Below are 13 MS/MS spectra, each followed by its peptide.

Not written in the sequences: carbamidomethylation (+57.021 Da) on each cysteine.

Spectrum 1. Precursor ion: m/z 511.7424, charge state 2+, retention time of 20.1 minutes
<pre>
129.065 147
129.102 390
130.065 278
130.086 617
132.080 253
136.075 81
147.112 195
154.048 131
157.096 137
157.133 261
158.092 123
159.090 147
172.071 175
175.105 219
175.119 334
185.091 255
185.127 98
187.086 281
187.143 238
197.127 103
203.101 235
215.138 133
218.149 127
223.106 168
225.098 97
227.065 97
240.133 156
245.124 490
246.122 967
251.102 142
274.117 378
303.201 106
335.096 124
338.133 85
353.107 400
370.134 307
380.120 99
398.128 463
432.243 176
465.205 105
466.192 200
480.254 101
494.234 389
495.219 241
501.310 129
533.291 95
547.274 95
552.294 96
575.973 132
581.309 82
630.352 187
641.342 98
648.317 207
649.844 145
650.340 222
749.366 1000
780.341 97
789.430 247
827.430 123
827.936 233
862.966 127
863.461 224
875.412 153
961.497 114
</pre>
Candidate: SWTTDEGVK (99%)
Fragment assignments: 147.112 -> y1; 303.201 -> y3; 432.243 -> y4; 547.274 -> y5; 648.317 -> y6; 749.366 -> y7; 274.117 -> b2; 129.102 -> y1-H2O; 130.086 -> y1-NH3; 246.122 -> a2; 159.090 -> W immonium

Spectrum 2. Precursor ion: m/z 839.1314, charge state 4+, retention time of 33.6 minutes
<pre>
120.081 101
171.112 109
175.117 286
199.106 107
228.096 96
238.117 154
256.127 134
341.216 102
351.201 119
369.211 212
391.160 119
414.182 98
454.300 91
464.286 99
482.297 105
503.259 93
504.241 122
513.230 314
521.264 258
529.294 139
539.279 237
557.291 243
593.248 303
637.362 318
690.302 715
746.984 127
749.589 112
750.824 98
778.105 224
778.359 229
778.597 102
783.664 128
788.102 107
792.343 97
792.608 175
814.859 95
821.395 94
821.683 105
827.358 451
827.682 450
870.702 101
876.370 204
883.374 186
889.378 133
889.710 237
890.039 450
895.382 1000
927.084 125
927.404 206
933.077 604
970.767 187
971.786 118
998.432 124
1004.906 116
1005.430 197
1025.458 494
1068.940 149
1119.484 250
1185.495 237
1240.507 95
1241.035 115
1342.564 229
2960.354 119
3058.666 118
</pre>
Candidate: STGPTLIGFNQTQNEHENTVCPTHPESSDR (99%)
Fragment assignments: 175.117 -> y1; 593.248 -> y5; 690.302 -> y6; 827.358 -> y7; 414.182 -> y7^2; 1025.458 -> y9; 513.230 -> y9^2; 1185.495 -> y10; 814.859 -> y14^2; 883.374 -> y15^2; 1004.906 -> y17^2; 1068.940 -> y18^2; 1119.484 -> y19^2; 1240.507 -> y21^2; 876.370 -> y22^3; 1342.564 -> y23^2; 895.382 -> y23^3; 933.077 -> y24^3; 970.767 -> y25^3; 557.291 -> b6; 228.096 -> b3-H2O; 539.279 -> b6-H2O; 529.294 -> a6; 171.112 -> internal IG; 199.106 -> internal PT; 238.117 -> internal TGP-H2O; 256.127 -> internal TGP; 369.211 -> internal GPTL; 482.297 -> internal PTLIG; 120.081 -> F immonium

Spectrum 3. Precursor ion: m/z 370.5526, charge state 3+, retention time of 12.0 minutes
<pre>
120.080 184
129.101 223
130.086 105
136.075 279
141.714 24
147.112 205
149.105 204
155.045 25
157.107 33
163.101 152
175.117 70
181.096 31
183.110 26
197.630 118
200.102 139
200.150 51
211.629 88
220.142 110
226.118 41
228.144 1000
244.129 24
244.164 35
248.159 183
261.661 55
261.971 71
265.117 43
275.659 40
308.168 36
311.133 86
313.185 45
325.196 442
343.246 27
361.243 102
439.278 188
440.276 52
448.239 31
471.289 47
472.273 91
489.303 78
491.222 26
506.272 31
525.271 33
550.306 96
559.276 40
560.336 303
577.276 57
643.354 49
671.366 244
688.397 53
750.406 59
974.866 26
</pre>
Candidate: RAPPQAQLTK (99%)
Fragment assignments: 147.112 -> y1; 248.159 -> y2; 361.243 -> y3; 489.303 -> y4; 560.336 -> y5; 688.397 -> y6; 228.144 -> b2; 325.196 -> b3; 163.101 -> b3^2; 211.629 -> b4^2; 550.306 -> b5; 275.659 -> b5^2; 129.101 -> y1-H2O; 130.086 -> y1-NH3; 471.289 -> y4-H2O; 472.273 -> y4-NH3; 671.366 -> y6-NH3; 308.168 -> b3-NH3; 200.150 -> a2; 200.102 -> internal QA; 226.118 -> internal PQ; 313.185 -> internal AQL

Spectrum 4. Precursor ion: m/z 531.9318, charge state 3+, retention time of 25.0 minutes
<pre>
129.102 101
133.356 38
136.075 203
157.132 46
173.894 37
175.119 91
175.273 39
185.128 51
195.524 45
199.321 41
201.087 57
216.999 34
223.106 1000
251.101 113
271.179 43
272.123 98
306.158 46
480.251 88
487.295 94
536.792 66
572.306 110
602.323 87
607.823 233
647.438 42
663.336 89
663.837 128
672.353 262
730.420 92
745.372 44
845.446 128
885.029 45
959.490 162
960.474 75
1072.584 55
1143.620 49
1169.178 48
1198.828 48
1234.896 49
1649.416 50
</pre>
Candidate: SYEAALNDKDAQIR (99%)
Fragment assignments: 175.119 -> y1; 487.295 -> y4; 602.323 -> y5; 730.420 -> y6; 845.446 -> y7; 959.490 -> y8; 480.251 -> y8^2; 1072.584 -> y9; 536.792 -> y9^2; 1143.620 -> y10; 572.306 -> y10^2; 607.823 -> y11^2; 672.353 -> y12^2; 251.101 -> b2; 271.179 -> y2-NH3; 663.336 -> y12-H2O^2; 663.837 -> y12-NH3^2; 745.372 -> y13-NH3^2; 223.106 -> a2; 157.132 -> internal AL-CO; 185.128 -> internal AL; 201.087 -> internal EA; 272.123 -> internal EAA; 136.075 -> Y immonium

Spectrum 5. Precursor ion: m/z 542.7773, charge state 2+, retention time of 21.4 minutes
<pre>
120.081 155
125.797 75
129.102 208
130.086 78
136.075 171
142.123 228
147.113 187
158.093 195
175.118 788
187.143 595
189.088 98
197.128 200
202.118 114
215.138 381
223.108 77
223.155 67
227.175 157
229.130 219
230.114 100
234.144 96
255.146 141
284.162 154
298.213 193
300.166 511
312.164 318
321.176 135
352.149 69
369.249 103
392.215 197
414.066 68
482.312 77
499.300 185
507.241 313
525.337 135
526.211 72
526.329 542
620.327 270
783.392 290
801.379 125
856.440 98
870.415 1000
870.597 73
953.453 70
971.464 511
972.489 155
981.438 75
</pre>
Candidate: ITSYIDASSK (99%)
Fragment assignments: 147.113 -> y1; 234.144 -> y2; 321.176 -> y3; 392.215 -> y4; 507.241 -> y5; 620.327 -> y6; 783.392 -> y7; 870.415 -> y8; 971.464 -> y9; 215.138 -> b2; 129.102 -> y1-H2O; 130.086 -> y1-NH3; 953.453 -> y9-H2O; 197.128 -> b2-H2O; 284.162 -> b3-H2O; 187.143 -> a2; 189.088 -> internal TS; 352.149 -> internal TSY; 136.075 -> Y immonium

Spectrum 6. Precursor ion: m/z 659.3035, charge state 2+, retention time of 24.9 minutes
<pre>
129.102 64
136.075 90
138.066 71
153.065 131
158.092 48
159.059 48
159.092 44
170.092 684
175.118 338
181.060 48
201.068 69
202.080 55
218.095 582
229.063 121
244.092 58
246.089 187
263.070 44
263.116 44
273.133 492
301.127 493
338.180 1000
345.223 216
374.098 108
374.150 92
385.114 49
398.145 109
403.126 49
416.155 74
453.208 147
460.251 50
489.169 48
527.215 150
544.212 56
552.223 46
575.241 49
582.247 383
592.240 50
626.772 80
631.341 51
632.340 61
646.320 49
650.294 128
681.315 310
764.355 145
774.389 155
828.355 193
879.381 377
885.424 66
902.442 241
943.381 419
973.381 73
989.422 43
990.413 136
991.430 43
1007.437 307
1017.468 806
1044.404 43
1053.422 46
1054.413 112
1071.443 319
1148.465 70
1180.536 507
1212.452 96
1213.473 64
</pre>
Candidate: HYDQGAWDAVR (99%)
Fragment assignments: 175.118 -> y1; 345.223 -> y3; 460.251 -> y4; 646.320 -> y5; 774.389 -> y7; 902.442 -> y8; 1017.468 -> y9; 1180.536 -> y10; 301.127 -> b2; 416.155 -> b3; 544.212 -> b4; 973.381 -> b8; 1044.404 -> b9; 158.092 -> y1-NH3; 885.424 -> y8-NH3; 582.247 -> y10-NH3^2; 398.145 -> b3-H2O; 273.133 -> a2; 650.294 -> precursor-H2O^2; 136.075 -> Y immonium; 159.092 -> W immonium

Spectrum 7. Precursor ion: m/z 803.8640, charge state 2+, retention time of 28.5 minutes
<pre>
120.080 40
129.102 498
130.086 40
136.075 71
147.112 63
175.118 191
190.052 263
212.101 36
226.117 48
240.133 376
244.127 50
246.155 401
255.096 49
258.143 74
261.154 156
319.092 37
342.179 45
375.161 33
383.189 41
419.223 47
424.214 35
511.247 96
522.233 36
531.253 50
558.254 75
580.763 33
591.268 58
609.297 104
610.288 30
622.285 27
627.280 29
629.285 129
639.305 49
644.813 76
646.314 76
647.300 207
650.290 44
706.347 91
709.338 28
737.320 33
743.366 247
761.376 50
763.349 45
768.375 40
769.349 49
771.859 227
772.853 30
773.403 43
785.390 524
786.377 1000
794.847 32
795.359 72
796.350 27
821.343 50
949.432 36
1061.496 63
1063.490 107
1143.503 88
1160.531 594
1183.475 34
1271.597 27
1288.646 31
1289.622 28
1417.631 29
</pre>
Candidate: [Acetyl]-M[Oxidation]EKPNYFQSYNK (99%)
Fragment assignments: 147.112 -> y1; 261.154 -> y2; 424.214 -> y3; 511.247 -> y4; 639.305 -> y5; 786.377 -> y6; 949.432 -> y7; 1063.490 -> y8; 1160.531 -> y9; 580.763 -> y9^2; 644.813 -> y10^2; 709.338 -> y11^2; 190.052 -> b1; 319.092 -> b2; 821.343 -> b6; 129.102 -> y1-H2O; 130.086 -> y1-NH3; 244.127 -> y2-NH3; 622.285 -> y5-NH3; 768.375 -> y6-H2O; 769.349 -> y6-NH3; 1143.503 -> y9-NH3; 1271.597 -> y10-NH3; 255.096 -> b2-CH4SO; 383.189 -> b3-CH4SO; 771.859 -> precursor-CH4SO^2; 794.847 -> precursor-H2O^2; 795.359 -> precursor-NH3^2; 212.101 -> internal PN; 240.133 -> internal EK-H2O; 258.143 -> internal EK; 375.161 -> internal PNY; 522.233 -> internal PNYF; 650.290 -> internal PNYFQ; 737.320 -> internal PNYFQS; 120.080 -> F immonium; 136.075 -> Y immonium

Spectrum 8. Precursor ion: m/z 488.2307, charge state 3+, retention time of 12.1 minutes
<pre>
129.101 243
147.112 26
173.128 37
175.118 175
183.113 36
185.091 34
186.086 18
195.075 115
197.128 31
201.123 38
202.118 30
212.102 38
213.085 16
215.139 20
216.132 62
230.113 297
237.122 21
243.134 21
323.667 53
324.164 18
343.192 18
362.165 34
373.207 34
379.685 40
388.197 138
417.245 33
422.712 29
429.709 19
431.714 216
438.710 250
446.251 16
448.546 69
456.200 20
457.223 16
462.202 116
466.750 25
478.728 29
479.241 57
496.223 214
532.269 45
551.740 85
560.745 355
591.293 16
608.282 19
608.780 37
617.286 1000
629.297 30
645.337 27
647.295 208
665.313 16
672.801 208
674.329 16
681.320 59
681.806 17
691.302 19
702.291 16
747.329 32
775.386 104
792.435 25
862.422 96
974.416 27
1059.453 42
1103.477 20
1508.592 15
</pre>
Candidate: TQLEDTEAERDR (99%)
Fragment assignments: 175.118 -> y1; 323.667 -> y5^2; 438.710 -> y7^2; 496.223 -> y8^2; 560.745 -> y9^2; 617.286 -> y10^2; 681.320 -> y11^2; 230.113 -> b2; 343.192 -> b3; 629.297 -> y5-NH3; 429.709 -> y7-H2O^2; 974.416 -> y8-NH3; 551.740 -> y9-H2O^2; 608.282 -> y10-H2O^2; 672.801 -> y11-NH3^2; 212.102 -> b2-H2O; 213.085 -> b2-NH3; 202.118 -> a2; 215.139 -> internal LE-CO; 243.134 -> internal LE

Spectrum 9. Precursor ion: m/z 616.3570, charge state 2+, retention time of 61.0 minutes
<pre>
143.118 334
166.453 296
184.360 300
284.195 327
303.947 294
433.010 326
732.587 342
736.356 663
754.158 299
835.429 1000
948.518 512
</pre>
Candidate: GLLIVFEGLDR (90%)
Fragment assignments: 736.356 -> y6; 835.429 -> y7; 948.518 -> y8; 284.195 -> b3; 143.118 -> a2

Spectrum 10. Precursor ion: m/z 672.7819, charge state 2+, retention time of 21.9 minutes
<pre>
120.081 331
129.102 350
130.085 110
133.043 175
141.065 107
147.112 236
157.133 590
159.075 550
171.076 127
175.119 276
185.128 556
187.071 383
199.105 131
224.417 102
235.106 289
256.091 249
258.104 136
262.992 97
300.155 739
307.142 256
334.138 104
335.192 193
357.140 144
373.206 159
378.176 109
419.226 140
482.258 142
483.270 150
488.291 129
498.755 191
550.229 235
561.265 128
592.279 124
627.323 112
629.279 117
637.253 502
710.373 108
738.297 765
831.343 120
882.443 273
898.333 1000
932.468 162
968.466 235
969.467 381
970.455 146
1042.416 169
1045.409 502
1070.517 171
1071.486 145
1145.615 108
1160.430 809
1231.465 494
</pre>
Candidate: IADFCTSGDACK (99%)
Fragment assignments: 147.112 -> y1; 307.142 -> y2; 378.176 -> y3; 550.229 -> y5; 637.253 -> y6; 738.297 -> y7; 898.333 -> y8; 1045.409 -> y9; 1160.430 -> y10; 1231.465 -> y11; 185.128 -> b2; 300.155 -> b3; 129.102 -> y1-H2O; 130.085 -> y1-NH3; 157.133 -> a2; 159.075 -> internal AD-CO; 187.071 -> internal AD; 334.138 -> internal ADF; 120.081 -> F immonium; 133.043 -> C(cam) immonium

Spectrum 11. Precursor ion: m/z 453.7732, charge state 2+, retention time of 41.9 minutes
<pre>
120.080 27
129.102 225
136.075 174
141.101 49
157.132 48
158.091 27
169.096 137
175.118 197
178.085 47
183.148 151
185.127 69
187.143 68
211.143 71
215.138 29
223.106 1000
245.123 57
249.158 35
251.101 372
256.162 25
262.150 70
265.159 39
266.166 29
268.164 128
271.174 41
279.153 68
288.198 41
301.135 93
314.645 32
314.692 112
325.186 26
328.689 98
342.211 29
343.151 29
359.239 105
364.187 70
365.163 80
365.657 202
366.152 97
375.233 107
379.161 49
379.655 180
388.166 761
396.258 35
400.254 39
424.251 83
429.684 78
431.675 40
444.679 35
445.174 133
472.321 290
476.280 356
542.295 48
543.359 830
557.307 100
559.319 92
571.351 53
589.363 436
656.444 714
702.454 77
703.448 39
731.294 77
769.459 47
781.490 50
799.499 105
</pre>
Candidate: SYIALALR (99%)
Fragment assignments: 175.118 -> y1; 288.198 -> y2; 359.239 -> y3; 472.321 -> y4; 543.359 -> y5; 656.444 -> y6; 251.101 -> b2; 364.187 -> b3; 158.091 -> y1-NH3; 271.174 -> y2-NH3; 342.211 -> y3-NH3; 223.106 -> a2; 157.132 -> internal IA-CO; 185.127 -> internal IA; 256.162 -> internal ALA; 136.075 -> Y immonium

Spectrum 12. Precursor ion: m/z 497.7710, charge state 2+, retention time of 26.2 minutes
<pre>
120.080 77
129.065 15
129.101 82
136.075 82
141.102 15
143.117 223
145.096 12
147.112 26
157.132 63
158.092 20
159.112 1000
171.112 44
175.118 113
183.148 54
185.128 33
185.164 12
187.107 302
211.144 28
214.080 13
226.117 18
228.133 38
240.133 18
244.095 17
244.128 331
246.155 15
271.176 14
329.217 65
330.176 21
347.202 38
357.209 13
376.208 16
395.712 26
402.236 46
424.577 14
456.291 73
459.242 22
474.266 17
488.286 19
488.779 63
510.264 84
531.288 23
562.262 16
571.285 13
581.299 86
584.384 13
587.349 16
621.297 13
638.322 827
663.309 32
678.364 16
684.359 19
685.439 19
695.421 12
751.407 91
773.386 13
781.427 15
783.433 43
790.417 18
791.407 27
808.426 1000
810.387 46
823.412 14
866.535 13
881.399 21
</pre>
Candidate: SVGIGAYTAR (99%)
Fragment assignments: 175.118 -> y1; 246.155 -> y2; 347.202 -> y3; 510.264 -> y4; 581.299 -> y5; 638.322 -> y6; 751.407 -> y7; 376.208 -> y7^2; 808.426 -> y8; 187.107 -> b2; 244.128 -> b3; 357.209 -> b4; 158.092 -> y1-NH3; 330.176 -> y3-NH3; 621.297 -> y6-NH3; 790.417 -> y8-H2O; 791.407 -> y8-NH3; 395.712 -> y8-H2O^2; 226.117 -> b3-H2O; 159.112 -> a2; 329.217 -> a4; 129.065 -> internal GA; 143.117 -> internal GI-CO; 171.112 -> internal GI; 228.133 -> internal GIG; 136.075 -> Y immonium

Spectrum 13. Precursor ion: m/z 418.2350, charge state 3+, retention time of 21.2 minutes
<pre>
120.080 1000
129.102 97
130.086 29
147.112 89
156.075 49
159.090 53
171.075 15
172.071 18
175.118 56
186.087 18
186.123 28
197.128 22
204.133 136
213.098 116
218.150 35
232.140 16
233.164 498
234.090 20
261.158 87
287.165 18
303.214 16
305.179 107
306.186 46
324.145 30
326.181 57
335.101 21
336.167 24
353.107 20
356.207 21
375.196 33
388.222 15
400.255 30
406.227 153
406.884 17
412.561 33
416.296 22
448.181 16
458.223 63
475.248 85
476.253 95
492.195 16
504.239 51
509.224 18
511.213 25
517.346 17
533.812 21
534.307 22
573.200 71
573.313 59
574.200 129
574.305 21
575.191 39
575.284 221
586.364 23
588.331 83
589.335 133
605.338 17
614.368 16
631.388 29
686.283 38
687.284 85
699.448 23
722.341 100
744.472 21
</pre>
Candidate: WHNALNTLKR (90%)
Fragment assignments: 175.118 -> y1; 303.214 -> y2; 416.296 -> y3; 517.346 -> y4; 631.388 -> y5; 744.472 -> y6; 533.812 -> y9^2; 356.207 -> y9^3; 324.145 -> b2; 509.224 -> b4; 614.368 -> y5-NH3; 492.195 -> b4-NH3; 412.561 -> precursor-NH3^3; 159.090 -> W immonium

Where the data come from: The specimen is from Caenorhabditis elegans. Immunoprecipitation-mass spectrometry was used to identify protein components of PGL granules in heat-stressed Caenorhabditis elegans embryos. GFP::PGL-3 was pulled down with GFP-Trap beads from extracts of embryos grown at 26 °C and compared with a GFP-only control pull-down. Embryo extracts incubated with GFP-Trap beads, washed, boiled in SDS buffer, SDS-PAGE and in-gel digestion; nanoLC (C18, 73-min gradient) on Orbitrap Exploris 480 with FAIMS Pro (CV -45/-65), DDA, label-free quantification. Conditions of this sample: material: embryos; treatment: heat stress (26 °C); extract: GFP-Trap immunoprecipitation. The protease here was trypsin. Peptides were fragmented with HCD and the spectra were recorded on Orbitrap Exploris 480.